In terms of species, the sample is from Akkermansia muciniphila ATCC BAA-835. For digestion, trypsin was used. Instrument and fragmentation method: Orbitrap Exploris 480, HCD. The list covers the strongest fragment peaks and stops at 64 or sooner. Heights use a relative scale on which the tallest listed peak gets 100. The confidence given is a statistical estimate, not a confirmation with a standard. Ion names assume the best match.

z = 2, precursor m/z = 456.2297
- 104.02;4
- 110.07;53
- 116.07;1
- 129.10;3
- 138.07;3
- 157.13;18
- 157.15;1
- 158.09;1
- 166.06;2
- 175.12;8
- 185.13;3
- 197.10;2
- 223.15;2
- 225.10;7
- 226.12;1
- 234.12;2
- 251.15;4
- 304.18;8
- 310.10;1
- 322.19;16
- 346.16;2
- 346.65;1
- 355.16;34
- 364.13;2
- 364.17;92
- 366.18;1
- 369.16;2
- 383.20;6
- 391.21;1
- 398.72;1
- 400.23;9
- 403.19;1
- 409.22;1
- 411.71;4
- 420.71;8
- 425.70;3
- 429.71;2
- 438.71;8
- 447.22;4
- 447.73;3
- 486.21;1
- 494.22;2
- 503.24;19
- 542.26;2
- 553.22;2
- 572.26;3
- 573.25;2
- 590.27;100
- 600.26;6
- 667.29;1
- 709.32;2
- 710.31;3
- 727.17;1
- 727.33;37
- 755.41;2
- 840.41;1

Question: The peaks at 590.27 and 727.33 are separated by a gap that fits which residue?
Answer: The residue matching the gap of 137.06 is histidine (H), residue mass 137.06.

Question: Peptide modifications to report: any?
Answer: No, none to report.

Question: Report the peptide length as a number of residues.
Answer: A total of 8 residues.

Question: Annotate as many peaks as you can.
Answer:
- 110.07: imm. H
- 157.13: a2
- 158.09: y1-NH3
- 175.12: y1
- 185.13: b2
- 197.10: int. HS-CO
- 223.15: int. LH-CO
- 225.10: int. HS
- 226.12: int. PQ
- 251.15: int. LH
- 304.18: b3-H2O
- 322.19: b3
- 355.16: y6-H2O++
- 364.17: y6++
- 383.20: y3-NH3
- 391.21: b4-H2O
- 400.23: y3
- 409.22: b4
- 411.71: y7-H2O++
- 420.71: y7++
- 447.22: p-H2O++
- 486.21: y4-NH3
- 494.22: b5-H2O
- 503.24: y4
- 572.26: y5-H2O
- 573.25: y5-NH3
- 590.27: y5
- 709.32: y6-H2O
- 710.31: y6-NH3
- 727.33: y6
- 840.41: y7

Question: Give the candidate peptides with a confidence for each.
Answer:
  ALHSCPQR 99%

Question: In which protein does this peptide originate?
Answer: Small ribosomal subunit protein uS12 (rpsL, B2UMU4), residues 23 to 30.